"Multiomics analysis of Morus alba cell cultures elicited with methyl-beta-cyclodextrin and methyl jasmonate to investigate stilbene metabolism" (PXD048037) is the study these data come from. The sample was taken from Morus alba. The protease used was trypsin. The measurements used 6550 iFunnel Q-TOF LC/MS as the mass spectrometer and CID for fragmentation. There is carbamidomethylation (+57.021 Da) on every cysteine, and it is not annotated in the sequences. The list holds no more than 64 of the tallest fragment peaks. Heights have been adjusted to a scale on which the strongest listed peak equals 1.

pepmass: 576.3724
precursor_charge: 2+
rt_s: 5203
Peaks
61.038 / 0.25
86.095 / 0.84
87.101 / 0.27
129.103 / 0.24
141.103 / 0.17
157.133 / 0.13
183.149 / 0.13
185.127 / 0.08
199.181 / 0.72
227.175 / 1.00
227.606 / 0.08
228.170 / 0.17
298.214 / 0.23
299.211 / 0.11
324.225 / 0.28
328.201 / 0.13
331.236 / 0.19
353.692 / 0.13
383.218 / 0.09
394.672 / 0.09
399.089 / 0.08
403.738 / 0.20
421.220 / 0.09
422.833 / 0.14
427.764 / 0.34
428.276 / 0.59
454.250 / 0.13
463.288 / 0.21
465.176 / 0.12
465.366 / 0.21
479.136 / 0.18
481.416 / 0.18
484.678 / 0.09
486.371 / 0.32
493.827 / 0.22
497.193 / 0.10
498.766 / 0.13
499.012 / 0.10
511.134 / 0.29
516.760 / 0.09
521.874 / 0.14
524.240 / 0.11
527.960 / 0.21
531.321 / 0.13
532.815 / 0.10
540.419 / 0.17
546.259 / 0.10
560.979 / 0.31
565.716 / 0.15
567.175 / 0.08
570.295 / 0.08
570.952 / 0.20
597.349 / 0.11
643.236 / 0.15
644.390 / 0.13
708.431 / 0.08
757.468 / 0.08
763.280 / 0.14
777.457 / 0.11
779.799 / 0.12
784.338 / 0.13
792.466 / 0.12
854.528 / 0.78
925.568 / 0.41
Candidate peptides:
  LIAPILAELAK (99%)
Modified residues: none
Matched intensity: 42%
Backbone bonds with an ion: 6 of 10
Protein match: Thioredoxin H-type 1 (L484_021898, W9S3Z3)
Position in protein: 103-113
Measured neutral mass: 1150.730 Da
Order not fixed by the main ion series: A7-E8, L9-K11
Fragment annotation: 227.175 -> b2, 86.095 -> Imm-L/I, 854.528 -> y8, 199.181 -> a2, 925.568 -> y9, 427.764 -> y8++, 324.225 -> PIL internal, 129.103 -> y1-H2O, 298.214 -> b3, 463.288 -> y9++, 331.236 -> y3, 531.321 -> y5, 644.390 -> y6, 757.468 -> y7